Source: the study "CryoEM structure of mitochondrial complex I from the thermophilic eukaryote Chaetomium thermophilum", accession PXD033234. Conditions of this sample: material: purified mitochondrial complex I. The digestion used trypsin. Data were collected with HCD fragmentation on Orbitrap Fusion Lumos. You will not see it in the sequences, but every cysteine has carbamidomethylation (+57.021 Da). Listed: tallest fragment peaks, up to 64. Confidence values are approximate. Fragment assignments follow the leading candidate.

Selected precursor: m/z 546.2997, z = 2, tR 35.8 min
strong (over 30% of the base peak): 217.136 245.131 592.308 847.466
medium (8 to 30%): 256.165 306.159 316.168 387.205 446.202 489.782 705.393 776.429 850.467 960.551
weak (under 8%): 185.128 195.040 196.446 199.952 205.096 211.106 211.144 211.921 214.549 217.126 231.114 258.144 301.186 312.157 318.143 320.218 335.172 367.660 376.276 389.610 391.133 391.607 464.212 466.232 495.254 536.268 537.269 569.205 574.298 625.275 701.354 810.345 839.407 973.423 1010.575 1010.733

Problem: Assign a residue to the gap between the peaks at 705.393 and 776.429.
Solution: Difference 71.036, in line with alanine (A) (residue mass 71.037).

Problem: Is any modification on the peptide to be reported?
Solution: None.

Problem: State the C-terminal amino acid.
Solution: Lysine (K).

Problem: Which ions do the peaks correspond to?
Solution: {"495.254": "y4", "592.308": "y5 +P", "705.393": "y6 +L", "776.429": "y7 +A", "847.466": "y8 +A", "960.551": "y9 +L", "245.131": "b2 +ML", "316.168": "b3 +A", "387.205": "b4 +A", "258.144": "y2-17", "217.136": "a2", "185.128": "internal-LA", "211.144": "internal-LP", "256.165": "internal-LAA", "318.143": "internal-PGY", "446.202": "internal-PGYQ"}

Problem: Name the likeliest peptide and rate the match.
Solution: MLAALPGYQK - 99%

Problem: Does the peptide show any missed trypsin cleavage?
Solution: Missed sites: 0.